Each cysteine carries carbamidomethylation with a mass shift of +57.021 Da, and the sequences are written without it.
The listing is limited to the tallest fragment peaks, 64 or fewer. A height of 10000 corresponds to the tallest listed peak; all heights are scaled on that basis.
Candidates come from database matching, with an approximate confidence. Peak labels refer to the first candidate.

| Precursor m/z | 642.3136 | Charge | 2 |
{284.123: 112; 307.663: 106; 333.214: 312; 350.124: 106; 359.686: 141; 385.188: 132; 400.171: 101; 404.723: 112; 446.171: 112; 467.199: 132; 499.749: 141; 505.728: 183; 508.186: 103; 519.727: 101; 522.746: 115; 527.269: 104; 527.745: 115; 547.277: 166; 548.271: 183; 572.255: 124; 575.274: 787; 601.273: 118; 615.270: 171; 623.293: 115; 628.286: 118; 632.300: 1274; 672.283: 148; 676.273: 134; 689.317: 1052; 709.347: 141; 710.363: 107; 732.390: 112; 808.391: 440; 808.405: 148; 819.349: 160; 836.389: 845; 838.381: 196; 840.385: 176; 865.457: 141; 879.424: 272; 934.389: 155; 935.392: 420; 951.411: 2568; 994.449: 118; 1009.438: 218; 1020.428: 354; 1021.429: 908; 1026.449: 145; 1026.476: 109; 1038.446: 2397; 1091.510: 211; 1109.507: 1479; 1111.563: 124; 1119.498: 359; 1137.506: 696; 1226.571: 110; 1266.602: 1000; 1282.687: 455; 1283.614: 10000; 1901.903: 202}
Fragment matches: 333.214 [y3], 467.199 [b8-H2O^2], 519.727 [b9^2], 547.277 [a4], 575.274 [b4], 615.270 [b5-NH3], 632.300 [b5], 672.283 [b6-NH3], 689.317 [b6], 709.347 [y7], 808.391 [a7], 819.349 [b7-NH3], 836.389 [b7], 840.385 [y8], 934.389 [b8-NH3], 951.411 [b8], 1009.438 [y9-NH3], 1020.428 [b9-H2O], 1021.429 [b9-NH3], 1026.476 [y9], 1038.446 [b9], 1109.507 [y10-H2O], 1119.498 [b10-H2O], 1137.506 [b10], 1283.614 [p]
Interpretation: RTWMGGFDSVK (very high)
PTMs: none
Mass error: -0.2 ppm
Cleavages seen: 9 of 10
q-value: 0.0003
Protein: Galactose-specific lectin nattectin-like (LOC116046602, A0A8C9Z694)
Protein positions: 92-102
Measured neutral mass: 1282.613 Da

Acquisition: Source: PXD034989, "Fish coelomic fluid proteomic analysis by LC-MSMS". The proteins were cleaved with trypsin. Tandem mass spectra were obtained on timsTOF Pro.